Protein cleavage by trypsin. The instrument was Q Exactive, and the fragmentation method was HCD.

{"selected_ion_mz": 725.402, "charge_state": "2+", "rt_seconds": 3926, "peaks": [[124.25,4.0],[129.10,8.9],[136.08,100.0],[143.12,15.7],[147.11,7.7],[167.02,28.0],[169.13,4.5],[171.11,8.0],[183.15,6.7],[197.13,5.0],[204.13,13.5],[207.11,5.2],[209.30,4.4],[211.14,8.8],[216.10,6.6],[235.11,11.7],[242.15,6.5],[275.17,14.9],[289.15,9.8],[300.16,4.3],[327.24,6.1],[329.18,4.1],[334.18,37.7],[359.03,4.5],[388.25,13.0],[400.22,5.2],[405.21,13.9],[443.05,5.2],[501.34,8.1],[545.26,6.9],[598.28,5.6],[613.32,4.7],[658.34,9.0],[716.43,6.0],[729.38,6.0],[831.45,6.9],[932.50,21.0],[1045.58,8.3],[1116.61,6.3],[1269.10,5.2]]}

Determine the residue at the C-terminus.
K = lysine.

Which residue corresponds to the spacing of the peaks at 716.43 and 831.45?
Peak-to-peak difference 115.02; matches aspartate (D), residue mass 115.03.

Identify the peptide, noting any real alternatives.
GLYAITDSQLLAGK
Confidence in the match: 99%

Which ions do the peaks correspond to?
ion	m/z
y1-H2O	129.10
immonium Y	136.08
a2	143.12
y1	147.11
b2	171.11
y2	204.13
internal YA-CO	207.11
internal SQ	216.10
internal YA	235.11
internal QL	242.15
y3	275.17
internal SQL	329.18
b3	334.18
y4	388.25
b4	405.21
y5	501.34
y7	716.43
y8	831.45
y9	932.50
y10	1045.58
y11	1116.61

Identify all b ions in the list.
b2, b3 and b4.

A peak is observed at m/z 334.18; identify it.
The ion b3 accounts for m/z 334.18: the first 3 residues (GLY), charge 1+.

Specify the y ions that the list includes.
y1, y2, y3, y4, y5, y7, y8, y9, y10 and y11.